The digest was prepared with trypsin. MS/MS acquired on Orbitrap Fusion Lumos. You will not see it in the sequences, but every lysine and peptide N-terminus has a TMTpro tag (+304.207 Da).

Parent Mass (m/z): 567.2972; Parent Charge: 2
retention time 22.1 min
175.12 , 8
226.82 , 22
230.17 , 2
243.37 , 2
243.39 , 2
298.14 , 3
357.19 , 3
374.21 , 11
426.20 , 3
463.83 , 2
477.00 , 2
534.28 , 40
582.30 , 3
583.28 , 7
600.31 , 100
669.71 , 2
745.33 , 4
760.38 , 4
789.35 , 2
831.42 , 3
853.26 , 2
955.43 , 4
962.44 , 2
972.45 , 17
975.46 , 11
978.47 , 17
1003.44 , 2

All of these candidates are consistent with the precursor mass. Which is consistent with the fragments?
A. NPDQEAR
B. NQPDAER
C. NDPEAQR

Answer: C
b and y ions with a match: 1 for A, 1 for B and 6 for C.

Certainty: 0.85
Peak assignments: 175.12 is y1, 298.14 is int. PEA, 357.19 is y3-NH3, 374.21 is y3, 426.20 is int. PEAQ, 534.28 is b2, 582.30 is y5-H2O, 583.28 is y5-NH3, 600.31 is y5, 760.38 is b4, 831.42 is b5